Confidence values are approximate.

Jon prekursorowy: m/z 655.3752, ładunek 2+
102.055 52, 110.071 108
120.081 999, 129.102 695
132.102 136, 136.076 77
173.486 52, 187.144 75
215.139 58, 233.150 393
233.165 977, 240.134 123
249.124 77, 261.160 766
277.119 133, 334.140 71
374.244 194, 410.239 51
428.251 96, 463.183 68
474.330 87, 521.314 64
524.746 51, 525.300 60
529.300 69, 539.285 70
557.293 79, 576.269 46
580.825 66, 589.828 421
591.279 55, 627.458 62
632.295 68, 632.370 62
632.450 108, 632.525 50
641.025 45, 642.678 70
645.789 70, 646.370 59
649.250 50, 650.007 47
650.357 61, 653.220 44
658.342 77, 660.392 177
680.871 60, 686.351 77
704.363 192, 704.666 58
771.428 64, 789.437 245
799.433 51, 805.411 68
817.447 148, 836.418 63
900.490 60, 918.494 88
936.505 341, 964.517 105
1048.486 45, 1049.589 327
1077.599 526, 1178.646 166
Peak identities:
immonium E	102.055
immonium F	120.081
y1	132.102
y2-H2O	215.139
y2	233.150
a2	233.165
FE-CO internal	249.124
b2	261.160
FE internal	277.119
FEG internal	334.140
b3	374.244
GEKI internal	428.251
FEGE internal	463.183
y4	474.330
b4	521.314
y9++	525.300
b10-H2O++	580.825
b10++	589.828
parent-H2O++	646.370
b5	650.357
y6	660.392
y7-H2O	771.428
y7	789.437
b7	836.418
y8-H2O	918.494
y8	936.505
b8	964.517
y9	1049.589
b9	1077.599
b10	1178.646
Best candidate: FLLFEGEKITI
ID confidence: 99%
PTMs: none
Error: +2.2 ppm
Matched intensity: 69%
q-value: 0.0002
Observed mass: 1308.736 Da

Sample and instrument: Source species: Homo sapiens. Recorded for this sample: run type: fraction series; strain: SK-N-MC expressing HLA-A*02:01; material: cells; health: Ewing sarcoma; treatment: interferon gamma; dose: 100 IU/mL; time: 24 h; extract: HLA class I peptides (bb7.2 immunoprecipitation); fraction: 3. No protease step here; the peptides were measured undigested. Instrument: Orbitrap Fusion (fragmentation by HCD).